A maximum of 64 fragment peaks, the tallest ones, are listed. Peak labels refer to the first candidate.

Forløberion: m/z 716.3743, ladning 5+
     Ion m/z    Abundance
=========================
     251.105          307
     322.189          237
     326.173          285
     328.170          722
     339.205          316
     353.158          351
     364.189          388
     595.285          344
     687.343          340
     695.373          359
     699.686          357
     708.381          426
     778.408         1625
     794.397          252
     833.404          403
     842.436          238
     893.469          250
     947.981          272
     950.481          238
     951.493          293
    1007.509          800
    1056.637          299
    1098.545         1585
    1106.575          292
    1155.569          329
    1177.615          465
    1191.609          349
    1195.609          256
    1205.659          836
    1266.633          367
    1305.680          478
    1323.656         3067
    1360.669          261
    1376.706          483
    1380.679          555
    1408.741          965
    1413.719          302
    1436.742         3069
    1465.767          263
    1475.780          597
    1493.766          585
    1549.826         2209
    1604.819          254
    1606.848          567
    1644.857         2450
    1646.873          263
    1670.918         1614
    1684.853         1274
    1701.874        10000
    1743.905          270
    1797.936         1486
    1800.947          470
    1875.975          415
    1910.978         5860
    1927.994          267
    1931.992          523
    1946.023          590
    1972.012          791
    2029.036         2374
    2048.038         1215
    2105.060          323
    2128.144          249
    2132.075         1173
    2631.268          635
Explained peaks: 326.173 = int(VPE), 328.170 = int(PMV), 339.205 = int(QLP), 353.158 = int(SHQ), 364.189 = int(YLS), 794.397 = y15-NH3++, 833.404 = y7-H2O, 842.436 = y16-H2O++, 950.481 = y8, 1007.509 = y9, 1098.545 = b9, 1106.575 = y10, 1177.615 = y11, 1195.609 = b10, 1266.633 = b11, 1305.680 = y12, 1323.656 = b12, 1376.706 = y13, 1408.741 = a13, 1436.742 = b13, 1475.780 = y14, 1549.826 = b14, 1604.819 = y15, 1646.873 = b15, 1684.853 = y16-NH3, 1701.874 = y16, 1800.947 = y17, 1931.992 = y18, 2029.036 = y19
Call: MPYLSHQQLPAGILPMVPEVAQAVGVSQGHH[+57.0215]TK (confidence 30%); else MPYLSHQQLPAGILPMVPEVAQAVGVSQGH[+57.0215]HTK (confidence 30%)
Positional isomers that this scan does not fully resolve.
Observed mass: 3576.835 Da

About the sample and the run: Sample organism: Homo sapiens. Protein cleavage by trypsin. Spectrometer: Orbitrap Exploris 480. The peak lists were processed by MaxQuant, which moves fragments of known charge to their 1+ m/z.